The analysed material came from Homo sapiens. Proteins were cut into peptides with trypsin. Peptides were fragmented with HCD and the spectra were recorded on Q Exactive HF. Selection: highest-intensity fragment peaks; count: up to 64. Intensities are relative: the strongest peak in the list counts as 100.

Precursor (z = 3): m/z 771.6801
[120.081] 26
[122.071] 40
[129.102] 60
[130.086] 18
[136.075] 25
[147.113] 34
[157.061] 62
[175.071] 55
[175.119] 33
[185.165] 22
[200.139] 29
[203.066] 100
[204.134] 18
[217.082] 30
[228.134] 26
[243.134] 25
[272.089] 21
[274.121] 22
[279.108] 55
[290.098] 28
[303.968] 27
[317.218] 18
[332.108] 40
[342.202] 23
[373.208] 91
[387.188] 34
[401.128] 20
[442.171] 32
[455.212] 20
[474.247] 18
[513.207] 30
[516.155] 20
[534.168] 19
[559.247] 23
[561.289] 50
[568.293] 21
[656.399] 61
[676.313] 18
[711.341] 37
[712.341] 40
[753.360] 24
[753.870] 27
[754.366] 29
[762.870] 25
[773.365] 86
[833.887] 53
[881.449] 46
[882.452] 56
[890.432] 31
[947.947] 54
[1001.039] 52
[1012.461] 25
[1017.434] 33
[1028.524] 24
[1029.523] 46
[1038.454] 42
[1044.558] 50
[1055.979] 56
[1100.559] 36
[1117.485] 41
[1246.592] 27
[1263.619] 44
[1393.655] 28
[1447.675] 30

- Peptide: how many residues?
  20 amino acid residues.

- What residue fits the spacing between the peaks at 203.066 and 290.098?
  With a residue mass of 87.032, serine (S) matches the gap of 87.032.

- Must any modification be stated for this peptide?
  Yes, it has carbamidomethylation on C7 and deamidation on N15.

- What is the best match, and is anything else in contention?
  SDSEDIC[Carbamidomethyl]LFTKDEPN[Deamidated]STPEK
Confidence: firm

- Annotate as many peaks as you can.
  120.081 [immonium F] | 129.102 [y1-18] | 130.086 [y1-17] | 147.113 [y1] | 175.071 [a2] | 203.066 [b2] | 217.082 [internal-SE] | 272.089 [b3-18] | 274.121 [internal-IC[Carbamidomethyl]] | 290.098 [b3] | 332.108 [internal-DSE] | 373.208 [y3] | 387.188 [y7^2] | 401.128 [b4-18] | 516.155 [b5-18] | 534.168 [b5] | 561.289 [y5] | 676.313 [y6] | 753.870 [y13^2] | 754.366 [y13^2 13C] | 773.365 [y7] | 833.887 [y14^2] | 890.432 [y15^2] | 947.947 [y16^2] | 1012.461 [y17^2] | 1017.434 [y9] | 1055.979 [y18^2] | 1246.592 [y11] | 1393.655 [y12]

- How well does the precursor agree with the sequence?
  By calculation the m/z is 771.6740, which means an error of +7.9 ppm.

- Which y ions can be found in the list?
  y1, y3, y5, y6, y7, y9, y11, y12, y13, y14, y15, y16, y17 and y18.

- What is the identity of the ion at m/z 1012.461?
  Ion: y17^2. m/z: 1012.461. Corresponds to the last 17 residues (EDICLFTKDEPNSTPEK), charge 2+.